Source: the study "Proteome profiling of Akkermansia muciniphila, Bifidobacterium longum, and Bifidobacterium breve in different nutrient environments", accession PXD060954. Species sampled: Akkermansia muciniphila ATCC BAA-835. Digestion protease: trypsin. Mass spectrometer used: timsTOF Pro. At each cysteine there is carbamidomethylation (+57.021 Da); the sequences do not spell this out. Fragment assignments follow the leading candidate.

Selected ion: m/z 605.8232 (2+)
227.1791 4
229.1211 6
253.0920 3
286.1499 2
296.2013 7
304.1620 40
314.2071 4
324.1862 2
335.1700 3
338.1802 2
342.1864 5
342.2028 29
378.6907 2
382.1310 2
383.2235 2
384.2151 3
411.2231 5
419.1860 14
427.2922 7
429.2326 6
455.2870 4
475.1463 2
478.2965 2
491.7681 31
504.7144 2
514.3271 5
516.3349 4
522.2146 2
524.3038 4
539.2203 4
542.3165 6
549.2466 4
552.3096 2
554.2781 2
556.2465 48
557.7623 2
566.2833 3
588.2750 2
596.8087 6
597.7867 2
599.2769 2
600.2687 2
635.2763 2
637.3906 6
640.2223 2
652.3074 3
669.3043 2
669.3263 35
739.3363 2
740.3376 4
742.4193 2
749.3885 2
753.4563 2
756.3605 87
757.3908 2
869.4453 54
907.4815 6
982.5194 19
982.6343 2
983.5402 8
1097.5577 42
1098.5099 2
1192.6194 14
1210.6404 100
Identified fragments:
m/z 229.1211: b2
m/z 253.0920: int HD
m/z 286.1499: y2-H2O
m/z 304.1620: y2
m/z 314.2071: a3
m/z 324.1862: b3-H2O
m/z 335.1700: y5^2+
m/z 338.1802: int SLH
m/z 342.2028: b3
m/z 378.6907: y6^2+
m/z 419.1860: y3
m/z 427.2922: a4
m/z 429.2326: int DLLS
m/z 455.2870: b4
m/z 491.7681: y8^2+
m/z 524.3038: b5-H2O
m/z 539.2203: y4-NH3
m/z 542.3165: b5
m/z 556.2465: y4
m/z 596.8087: prec-H2O^2+
m/z 637.3906: b6-H2O
m/z 652.3074: y5-NH3
m/z 669.3263: y5
m/z 739.3363: y6-NH3
m/z 756.3605: y6
m/z 869.4453: y7
m/z 907.4815: b8
m/z 982.5194: y8
m/z 1097.5577: y9
m/z 1210.6404: prec
Best hit: LDLLSLHDER, near certain
Elemental formula: C52H87N15O18 | Calculated monoisotopic mass: 1209.6354 Da | Precursor mass error: -2.9 ppm | Bonds covered: 8 of 9 | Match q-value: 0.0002 | From protein: Sel1 domain protein repeat-containing protein (Amuc_2163, B2UPU2) | Protein's organism: Akkermansia muciniphila | Residues the ladder does not order: E9-R10